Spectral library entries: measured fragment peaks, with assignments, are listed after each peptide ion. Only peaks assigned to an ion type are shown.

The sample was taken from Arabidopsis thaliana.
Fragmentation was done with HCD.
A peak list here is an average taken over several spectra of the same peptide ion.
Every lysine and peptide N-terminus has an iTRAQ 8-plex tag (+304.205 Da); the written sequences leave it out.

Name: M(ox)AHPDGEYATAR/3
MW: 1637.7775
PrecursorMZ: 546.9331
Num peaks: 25
110.07 100 H immonium
136.08 15 Y immonium
158.09 8 y(1)-NH3
175.12 27 y(1)
185.09 10 int. PD-CO
213.09 12 int. PD
229.13 5 y(2)-NH3
246.16 4 y(2)
270.11 10 int. PDG
302.10 6 int. DGE
305.21 5 whole tag
330.18 5 y(3)-NH3
347.20 4 y(3)
350.14 5 int. GEY
399.15 10 int. PDGE
418.24 7 y(4)
452.24 28 b(1)
459.28 22 b(2)-CH4SO
495.29 6 a(2)
523.28 8 b(2)
581.30 16 y(5)
596.34 5 b(3)-CH4SO
767.37 33 y(7)
882.40 17 y(8)
979.45 15 y(9)
Probability: 99%

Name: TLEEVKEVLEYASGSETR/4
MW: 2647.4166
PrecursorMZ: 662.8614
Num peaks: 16
102.05 32 E immonium
136.08 100 Y immonium
175.12 26 y(1)
259.14 17 y(2)-NH3
276.17 33 y(2)
305.21 25 whole tag
406.26 17 b(1)
519.34 27 b(2)
549.26 28 y(5)
636.29 48 y(6)
648.37 21 b(3)
654.91 23 b(6)^2
707.33 43 y(7)
719.42 64 b(7)^2
777.42 72 b(4)
870.40 25 y(8)
Probability: 99%

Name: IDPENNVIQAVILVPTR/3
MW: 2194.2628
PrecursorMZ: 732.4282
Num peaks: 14
175.12 35 y(1)
313.19 14 int. IQA
356.19 29 y(3)-NH3
373.22 20 y(3)
418.29 43 b(1)
472.29 15 y(4)
533.32 100 b(2)
585.37 14 y(5)
698.46 20 y(6)
759.41 15 b(4)
868.56 17 y(8)
987.50 33 b(6)
996.62 13 y(9)
1086.56 14 b(7)
Probability: 99%